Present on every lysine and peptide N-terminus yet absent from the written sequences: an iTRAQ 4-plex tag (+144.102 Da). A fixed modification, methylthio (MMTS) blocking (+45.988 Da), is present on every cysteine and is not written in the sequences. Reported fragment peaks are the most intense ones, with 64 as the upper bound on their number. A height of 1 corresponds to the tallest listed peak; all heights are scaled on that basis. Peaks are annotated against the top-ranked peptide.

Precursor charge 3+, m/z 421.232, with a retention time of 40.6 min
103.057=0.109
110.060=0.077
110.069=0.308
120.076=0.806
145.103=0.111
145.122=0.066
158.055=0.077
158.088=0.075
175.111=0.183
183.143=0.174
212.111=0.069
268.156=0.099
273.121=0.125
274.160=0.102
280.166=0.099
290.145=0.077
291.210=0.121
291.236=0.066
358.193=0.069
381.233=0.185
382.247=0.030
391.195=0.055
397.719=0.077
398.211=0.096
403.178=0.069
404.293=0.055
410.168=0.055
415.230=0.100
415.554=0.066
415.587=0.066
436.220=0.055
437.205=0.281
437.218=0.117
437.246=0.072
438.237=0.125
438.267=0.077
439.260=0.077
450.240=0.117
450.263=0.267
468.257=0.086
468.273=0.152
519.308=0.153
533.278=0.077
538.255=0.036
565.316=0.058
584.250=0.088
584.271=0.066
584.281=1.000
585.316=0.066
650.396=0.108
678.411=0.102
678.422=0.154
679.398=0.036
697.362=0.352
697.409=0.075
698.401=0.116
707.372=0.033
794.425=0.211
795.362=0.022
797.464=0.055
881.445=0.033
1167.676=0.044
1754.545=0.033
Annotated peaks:
110.069: H immonium
273.121: y2-NH3
274.160: b4-H2O(2+)
290.145: y2
381.233: b2
397.719: y6(2+)
410.168: internal FFD
415.230: parent-H2O(3+)
415.554: parent-NH3(3+)
437.218: y3
450.263: b3-H2O
468.273: b3
565.316: b4
584.281: y4
678.411: b5
697.362: y5
794.425: y6
881.445: y7
ID: VHSPLFFDR [99%]
Modifications: only the fixed ones
Calculated monoisotopic mass: 1260.6737 Da
Source protein: Protein TIC 214 (TIC214, P56785)
Location: 705-713
Protein's organism: Arabidopsis thaliana
Neutral mass: 1260.674 Da
Order taken from the database: V1-H2, D8-R9

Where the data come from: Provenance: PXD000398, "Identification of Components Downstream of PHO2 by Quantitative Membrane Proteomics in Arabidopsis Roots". The sample derives from Arabidopsis thaliana. Recorded for this sample: material: root; fraction: SCX fraction 48. Proteolysis: trypsin. Instrument = TripleTOF 5600.